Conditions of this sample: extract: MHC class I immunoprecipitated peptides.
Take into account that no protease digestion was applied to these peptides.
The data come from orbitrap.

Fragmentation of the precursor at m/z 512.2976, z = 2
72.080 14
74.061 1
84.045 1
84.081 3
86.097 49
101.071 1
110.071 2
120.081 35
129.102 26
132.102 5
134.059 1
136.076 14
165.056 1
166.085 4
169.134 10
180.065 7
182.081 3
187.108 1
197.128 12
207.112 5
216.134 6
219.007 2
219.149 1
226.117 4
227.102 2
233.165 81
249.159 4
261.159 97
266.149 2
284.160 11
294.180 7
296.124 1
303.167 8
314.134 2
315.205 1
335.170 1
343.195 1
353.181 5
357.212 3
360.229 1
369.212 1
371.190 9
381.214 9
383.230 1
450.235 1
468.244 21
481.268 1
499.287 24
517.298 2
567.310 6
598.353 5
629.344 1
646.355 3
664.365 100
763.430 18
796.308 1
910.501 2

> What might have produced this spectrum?
- LFVPVSSKF (0.99)

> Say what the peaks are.
- immonium V, 72.080
- immonium K-NH3, 84.081
- immonium L/I, 86.097
- immonium F, 120.081
- y1, 166.085
- VP-CO internal, 169.134
- VS internal, 187.108
- VP internal, 197.128
- SK internal, 216.134
- a2, 233.165
- b2, 261.159
- y5++, 284.160
- y2, 294.180
- SSK internal, 303.167
- b3, 360.229
- PVSS internal, 371.190
- y3, 381.214
- VPVS internal, 383.230
- y4-H2O, 450.235
- y4, 468.244
- PVSSK internal, 499.287
- y5, 567.310
- y6-H2O, 646.355
- y6, 664.365
- y7, 763.430
- y8, 910.501

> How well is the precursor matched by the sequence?
Compared with the calculated m/z (512.2973), the error amounts to +0.6 ppm.